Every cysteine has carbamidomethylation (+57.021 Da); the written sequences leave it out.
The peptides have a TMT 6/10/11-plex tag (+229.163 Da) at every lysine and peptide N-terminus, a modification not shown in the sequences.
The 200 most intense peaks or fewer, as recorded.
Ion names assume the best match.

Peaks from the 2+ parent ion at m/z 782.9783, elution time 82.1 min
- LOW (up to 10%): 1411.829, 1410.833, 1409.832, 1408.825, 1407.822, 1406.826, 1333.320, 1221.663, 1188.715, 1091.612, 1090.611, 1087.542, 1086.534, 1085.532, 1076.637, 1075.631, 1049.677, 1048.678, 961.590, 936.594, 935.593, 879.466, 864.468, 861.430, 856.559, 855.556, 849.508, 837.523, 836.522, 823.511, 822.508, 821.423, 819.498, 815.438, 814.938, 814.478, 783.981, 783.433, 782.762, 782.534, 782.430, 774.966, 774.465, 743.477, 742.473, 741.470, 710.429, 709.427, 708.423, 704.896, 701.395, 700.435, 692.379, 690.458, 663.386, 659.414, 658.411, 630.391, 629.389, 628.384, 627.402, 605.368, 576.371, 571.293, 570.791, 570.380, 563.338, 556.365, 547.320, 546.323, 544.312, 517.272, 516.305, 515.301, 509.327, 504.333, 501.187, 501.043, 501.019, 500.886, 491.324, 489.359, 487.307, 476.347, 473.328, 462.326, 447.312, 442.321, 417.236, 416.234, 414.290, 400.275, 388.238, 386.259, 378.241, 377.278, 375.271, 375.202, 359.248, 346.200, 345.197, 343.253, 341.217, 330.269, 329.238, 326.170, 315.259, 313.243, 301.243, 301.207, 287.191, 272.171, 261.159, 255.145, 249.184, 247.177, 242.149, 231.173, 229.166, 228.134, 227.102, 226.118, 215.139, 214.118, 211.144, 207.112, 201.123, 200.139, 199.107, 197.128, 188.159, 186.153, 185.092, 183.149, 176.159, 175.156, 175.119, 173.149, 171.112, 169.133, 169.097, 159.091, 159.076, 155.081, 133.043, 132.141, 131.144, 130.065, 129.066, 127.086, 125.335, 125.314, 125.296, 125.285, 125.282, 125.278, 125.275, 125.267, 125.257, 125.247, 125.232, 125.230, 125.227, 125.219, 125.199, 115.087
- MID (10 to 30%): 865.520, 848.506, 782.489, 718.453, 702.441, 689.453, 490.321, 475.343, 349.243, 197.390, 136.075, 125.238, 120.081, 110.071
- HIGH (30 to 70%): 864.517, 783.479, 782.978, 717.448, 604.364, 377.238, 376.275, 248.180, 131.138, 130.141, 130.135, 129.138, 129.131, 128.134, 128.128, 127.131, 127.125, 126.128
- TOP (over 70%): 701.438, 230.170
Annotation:
y1: 376.28
y2: 475.34
y4: 701.44
y5: 848.51
y6: 961.59
y7: 1075.63
y8: 1188.72
b1: 377.24
b2: 490.32
b3: 604.36
b4: 717.45
b5: 864.52
b7: 1090.61
y1-NH3: 359.25
a1: 349.24
a2: 462.33
a3: 576.37
a4: 689.45
a5: 836.52
precursor-NH3++: 774.47
precursor++: 782.98
internal-PE-CO: 199.11
internal-IN-CO: 200.14
internal-PE: 227.10
internal-IN: 228.13
internal-LF: 261.16
internal-PEV: 326.17
internal-INL: 341.22
internal-NLF: 375.20
immonium F: 120.08
cleaved tag: 230.17
reporter ion: 126.13
reporter ion: 127.13
reporter ion: 127.13
reporter ion: 128.13
reporter ion: 128.13
reporter ion: 129.13
reporter ion: 129.14
reporter ion: 130.14
reporter ion: 130.14
reporter ion: 131.14
reporter ion: 131.14
reporter ion isotope: 132.14
cleaved tag isotope: 231.17
y1 isotope: 377.28
b1 isotope: 378.24
y2 isotope: 476.35
b2 isotope: 491.32
b3 isotope: 605.37
a4 isotope: 690.46
y4 isotope: 702.44
b4 isotope: 718.45
precursor-NH3++ isotope: 774.97
precursor++ isotope: 783.48
precursor++ 2nd isotope: 783.98
a5 isotope: 837.52
y5 isotope: 849.51
b5 isotope: 865.52
y7 isotope: 1076.64
b7 isotope: 1091.61
Top hit: FINLFPEVK
Match probability: 0.99
Mods: only the fixed ones | Elemental formula: C71[13C]8H123N13[15N]2O17 | Precursor mass error: -0.6 ppm | Intensity explained: 69% | Backbone bonds with an ion: 7 of 8 | Organism: Gadus morhua | Stretches of unproven order: P6-E7
Probable second peptide in the scan: DAVLLIFANK/2 at m/z 781.49, with b2 416.23, b3 515.30, b4 628.38, y4 708.42, b5 741.47

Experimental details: The sample under study is from Gadus morhua. Proteins were digested with trypsin. Fragmentation: HCD; instrument: Q Exactive.